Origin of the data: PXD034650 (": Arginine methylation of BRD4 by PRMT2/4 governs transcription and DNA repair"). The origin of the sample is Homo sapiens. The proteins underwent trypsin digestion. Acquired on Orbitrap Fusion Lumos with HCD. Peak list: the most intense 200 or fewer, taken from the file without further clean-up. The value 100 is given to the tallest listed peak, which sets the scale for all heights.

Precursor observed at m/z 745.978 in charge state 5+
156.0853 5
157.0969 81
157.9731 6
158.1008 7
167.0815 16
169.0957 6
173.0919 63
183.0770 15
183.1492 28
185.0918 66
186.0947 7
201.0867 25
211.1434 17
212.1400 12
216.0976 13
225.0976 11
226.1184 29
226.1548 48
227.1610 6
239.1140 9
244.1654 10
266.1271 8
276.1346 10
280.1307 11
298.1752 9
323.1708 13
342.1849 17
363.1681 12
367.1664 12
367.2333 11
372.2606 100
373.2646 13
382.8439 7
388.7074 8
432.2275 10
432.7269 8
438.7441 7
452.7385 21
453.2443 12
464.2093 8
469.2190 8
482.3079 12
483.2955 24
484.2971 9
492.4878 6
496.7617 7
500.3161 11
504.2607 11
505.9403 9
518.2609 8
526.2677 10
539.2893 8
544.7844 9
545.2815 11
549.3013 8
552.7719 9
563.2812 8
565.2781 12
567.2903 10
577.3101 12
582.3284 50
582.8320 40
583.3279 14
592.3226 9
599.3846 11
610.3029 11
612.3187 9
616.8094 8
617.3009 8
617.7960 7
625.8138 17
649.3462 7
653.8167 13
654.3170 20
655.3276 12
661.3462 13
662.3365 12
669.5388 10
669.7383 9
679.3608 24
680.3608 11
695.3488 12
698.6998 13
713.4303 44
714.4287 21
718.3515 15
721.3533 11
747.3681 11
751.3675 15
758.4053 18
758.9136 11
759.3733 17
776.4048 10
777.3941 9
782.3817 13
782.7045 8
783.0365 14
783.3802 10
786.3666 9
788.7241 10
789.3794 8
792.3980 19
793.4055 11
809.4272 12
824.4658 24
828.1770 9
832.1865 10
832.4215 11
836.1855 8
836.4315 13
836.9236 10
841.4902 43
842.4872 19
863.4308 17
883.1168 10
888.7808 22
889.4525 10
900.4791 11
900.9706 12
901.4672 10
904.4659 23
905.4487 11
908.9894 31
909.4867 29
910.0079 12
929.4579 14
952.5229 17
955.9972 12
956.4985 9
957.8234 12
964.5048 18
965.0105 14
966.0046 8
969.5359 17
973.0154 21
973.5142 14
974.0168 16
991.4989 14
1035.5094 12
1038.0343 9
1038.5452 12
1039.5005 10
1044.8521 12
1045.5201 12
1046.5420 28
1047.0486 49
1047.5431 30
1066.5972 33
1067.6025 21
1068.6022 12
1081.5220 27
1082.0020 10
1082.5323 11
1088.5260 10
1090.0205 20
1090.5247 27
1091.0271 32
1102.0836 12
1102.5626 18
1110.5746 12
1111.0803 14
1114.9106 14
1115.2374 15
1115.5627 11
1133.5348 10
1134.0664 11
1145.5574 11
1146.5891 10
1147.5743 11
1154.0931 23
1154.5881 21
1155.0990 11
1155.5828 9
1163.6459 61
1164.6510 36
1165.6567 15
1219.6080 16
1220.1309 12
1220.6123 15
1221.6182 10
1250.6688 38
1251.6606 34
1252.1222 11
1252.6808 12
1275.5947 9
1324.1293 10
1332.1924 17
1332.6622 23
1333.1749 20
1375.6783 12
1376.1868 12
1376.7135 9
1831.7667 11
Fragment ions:
- y3, 372.2606
- y4, 500.3161
- y5, 599.3846
- y6, 713.4303
- y7, 841.4902
- y8, 969.5359
- y9, 1066.5972
- y10, 1163.6459
- y10^2, 582.3284
- y11, 1250.6688
- y13^2, 758.4053
- y13^3, 505.9403
- y15^3, 577.3101
- y16^2, 908.9894
- y17^2, 973.0154
- y18^2, 1046.5420
- y19^2, 1110.5746
- y20^2, 1154.0931
- y21^2, 1219.6080
- y23^2, 1332.1924
- y24^2, 1375.6783
- b2, 201.0867
- y4-H2O, 482.3079
- y4-NH3, 483.2955
- y7-NH3, 824.4658
- y8-NH3, 952.5229
- y16-NH3^2, 900.4791
- y17-NH3^2, 964.5048
- y18-NH3^2, 1038.0343
- y19-NH3^2, 1102.0836
- y20-NH3^2, 1145.5574
- b2-H2O, 183.0770
- b3-H2O, 280.1307
- b4-H2O, 367.1664
- b5-H2O, 464.2093
- b10-H2O, 1045.5201
- a2, 173.0919
- internal PS-CO, 157.0969
- internal PS-H2O, 167.0815
- internal AP, 169.0957
- internal PL-CO, 183.1492
- internal PS, 185.0918
- internal PL, 211.1434
- internal SQ, 216.0976
- internal HS, 225.0976
- internal PQ, 226.1184
- internal PK, 226.1548
- internal TH, 239.1140
- internal QF, 276.1346
- internal SPL, 298.1752
- internal PPQ, 323.1708
- internal PLM, 342.1849
- internal SQF, 363.1681
- internal MIHS, 469.2190
- internal PSPLM, 526.2677
- internal PQQNV, 567.2903
- internal PLMIH, 592.3226
- internal PLMIHS, 679.3608
- internal PQQNVQ, 695.3488
- internal PS-CO+i, 158.1008
- internal PS+i, 186.0947
- y3+i, 373.2646
- y4-NH3+i, 484.2971
- y10^2+i, 582.8320
- internal PLMIHS+i, 680.3608
- y6+i, 714.4287
- y13^2+i, 758.9136
- y7+i, 842.4872
- y16^2+i, 909.4867
- y17-NH3^2+i, 965.0105
- y17^2+i, 973.5142
- y17^2+2i, 974.0168
- y18-NH3^2+i, 1038.5452
- y18^2+i, 1047.0486
- y18^2+2i, 1047.5431
- y9+i, 1067.6025
- y9+2i, 1068.6022
- y19^2+i, 1111.0803
- y20^2+i, 1154.5881
- y20^2+2i, 1155.0990
- y10+i, 1164.6510
- y10+2i, 1165.6567
- y24^2+i, 1376.1868
Likeliest peptide: EAPSPLMIHSPQMSQFQSLTHQSPPQQNVQPKK
Confidence: confident, 99%
Modifications: none | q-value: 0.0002 | Source protein: Bromodomain-containing protein 4 (BRD4, O60885) | Position in protein: 1061-1093 | Residues the ladder does not order: E1-A2, P3-H9, P11-Q12, L19-T20, H21-Q22, P31-K33